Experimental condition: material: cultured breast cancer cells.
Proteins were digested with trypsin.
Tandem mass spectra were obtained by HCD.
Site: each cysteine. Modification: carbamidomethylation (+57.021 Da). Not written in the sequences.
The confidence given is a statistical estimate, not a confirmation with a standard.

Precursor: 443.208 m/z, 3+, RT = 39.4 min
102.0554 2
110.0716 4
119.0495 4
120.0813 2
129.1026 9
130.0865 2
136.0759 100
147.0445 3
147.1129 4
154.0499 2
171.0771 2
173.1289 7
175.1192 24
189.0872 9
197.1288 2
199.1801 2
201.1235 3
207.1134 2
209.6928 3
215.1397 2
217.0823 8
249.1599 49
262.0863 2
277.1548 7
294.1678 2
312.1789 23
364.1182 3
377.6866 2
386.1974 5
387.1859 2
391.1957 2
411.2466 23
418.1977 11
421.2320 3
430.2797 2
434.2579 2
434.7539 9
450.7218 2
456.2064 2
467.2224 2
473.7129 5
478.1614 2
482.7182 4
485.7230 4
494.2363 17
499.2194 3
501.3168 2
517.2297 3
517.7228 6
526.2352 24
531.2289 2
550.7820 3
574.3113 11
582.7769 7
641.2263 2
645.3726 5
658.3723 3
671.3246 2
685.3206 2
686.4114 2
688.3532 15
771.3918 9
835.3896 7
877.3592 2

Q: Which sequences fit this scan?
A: YLSEM(ox)NYVHR
P(correct): 0.99

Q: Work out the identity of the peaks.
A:
136.0759	imm(Y)
249.1599	a2
526.2352	y8++
175.1192	y1
312.1789	y2
411.2466	y3
494.2363	y8-CH4SO++
688.3532	y5
418.1977	y6++
574.3113	y4
771.3918	y6-CH4SO
189.0872	int SE-CO
217.0823	int SE
835.3896	y6
277.1548	b2
173.1289	int LS-CO
582.7769	y9++
517.7228	y8-NH3++
386.1974	y6-CH4SO++
473.7129	y7-H2O++
482.7182	y7++
110.0716	imm(H)
517.2297	y8-H2O++
550.7820	y9-CH4SO++
201.1235	int LS
364.1182	int SEM(ox)
294.1678	y2-H2O
671.3246	y5-NH3
262.0863	int M(ox)N
102.0554	imm(E)
478.1614	int SEM(ox)N
450.7218	y7-CH4SO++

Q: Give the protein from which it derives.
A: Ephrin type-B receptor 3 (EPHB3, P54753), residues 748 to 757.